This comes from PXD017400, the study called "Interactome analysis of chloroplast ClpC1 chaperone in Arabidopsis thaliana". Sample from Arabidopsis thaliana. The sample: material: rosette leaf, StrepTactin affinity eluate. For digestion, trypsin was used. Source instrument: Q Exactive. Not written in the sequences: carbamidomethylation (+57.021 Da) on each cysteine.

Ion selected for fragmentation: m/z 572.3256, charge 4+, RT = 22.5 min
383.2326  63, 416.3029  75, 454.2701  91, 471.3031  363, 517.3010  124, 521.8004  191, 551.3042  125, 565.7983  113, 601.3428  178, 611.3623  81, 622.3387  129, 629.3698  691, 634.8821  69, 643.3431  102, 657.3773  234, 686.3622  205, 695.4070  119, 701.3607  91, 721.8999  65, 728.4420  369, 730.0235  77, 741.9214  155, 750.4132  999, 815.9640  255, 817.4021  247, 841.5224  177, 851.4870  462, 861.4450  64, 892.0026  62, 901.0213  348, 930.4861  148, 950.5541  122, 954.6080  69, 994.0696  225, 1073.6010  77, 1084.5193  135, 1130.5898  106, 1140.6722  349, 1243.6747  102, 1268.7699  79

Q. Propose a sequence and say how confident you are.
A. TTPSVVAFNTKGELLVGTPAKR
ID confidence: 99%

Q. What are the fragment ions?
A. [(454.2701, "y4-NH3"), (471.3031, "y4"), (521.8004, "y20⁴⁺"), (611.3623, "y6-H2O"), (629.3698, "y6"), (634.8821, "y12²⁺"), (695.4070, "y20³⁺"), (728.4420, "y7"), (815.9640, "y15²⁺"), (841.5224, "y8"), (851.4870, "y16²⁺"), (892.0026, "y17-H2O²⁺"), (901.0213, "y17²⁺"), (950.5541, "y18²⁺"), (954.6080, "y9"), (994.0696, "y19²⁺"), (1140.6722, "y11"), (1268.7699, "y12")]